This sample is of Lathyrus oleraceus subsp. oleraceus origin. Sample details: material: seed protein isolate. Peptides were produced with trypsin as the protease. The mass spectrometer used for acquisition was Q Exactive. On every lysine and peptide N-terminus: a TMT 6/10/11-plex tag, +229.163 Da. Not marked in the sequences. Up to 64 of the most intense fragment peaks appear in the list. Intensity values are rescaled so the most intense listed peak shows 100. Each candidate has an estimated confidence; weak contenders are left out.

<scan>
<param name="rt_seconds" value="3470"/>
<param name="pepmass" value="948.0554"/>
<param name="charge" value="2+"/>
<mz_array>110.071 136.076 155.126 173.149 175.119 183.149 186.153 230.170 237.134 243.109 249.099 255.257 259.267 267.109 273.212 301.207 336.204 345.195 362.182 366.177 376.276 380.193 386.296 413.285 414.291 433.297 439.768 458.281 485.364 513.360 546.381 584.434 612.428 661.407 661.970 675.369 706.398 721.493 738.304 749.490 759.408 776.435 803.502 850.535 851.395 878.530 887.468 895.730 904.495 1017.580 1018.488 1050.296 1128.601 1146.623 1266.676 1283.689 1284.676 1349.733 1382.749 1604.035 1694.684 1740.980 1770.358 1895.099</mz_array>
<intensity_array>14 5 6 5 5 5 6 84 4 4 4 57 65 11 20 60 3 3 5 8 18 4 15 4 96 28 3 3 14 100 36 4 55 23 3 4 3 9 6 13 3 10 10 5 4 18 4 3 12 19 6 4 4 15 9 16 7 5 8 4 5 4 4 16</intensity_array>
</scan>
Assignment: ALVVHELQDDLGK, probability 99%
Modifications: only the fixed ones
Formula: C79[13C]8H145N19[15N]2O25
Precursor mass error: +1.7 ppm
Matched intensity: 76%
Cleavages seen: 12 of 12
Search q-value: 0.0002
Neutral mass: 1894.096 Da
Ions assigned: 376.276 y1+ | 433.297 y2+ | 546.381 y3+ | 661.407 y4+ | 776.435 y5+ | 904.495 y6+ | 1017.580 y7+ | 1146.623 y8+ | 1283.689 y9+ | 1382.749 y10+ | 301.207 b1+ | 414.291 b2+ | 513.360 b3+ | 612.428 b4+ | 749.490 b5+ | 878.530 b6+ | 439.768 b6++ | 1349.733 b10+ | 675.369 b10++ | 759.408 y5-NH3+ | 887.468 y6-NH3+ | 1128.601 y8-H2O+ | 273.212 a1+ | 386.296 a2+ | 485.364 a3+ | 584.434 a4+ | 721.493 a5+ | 850.535 a6+ | 1895.099 parent+ | 237.134 internal VH | 249.099 internal HE-H2O | 267.109 internal HE | 336.204 internal VVH | 362.182 internal HEL-H2O | 366.177 internal VHE | 380.193 internal HEL | 110.071 imm. H | 230.170 cleaved tag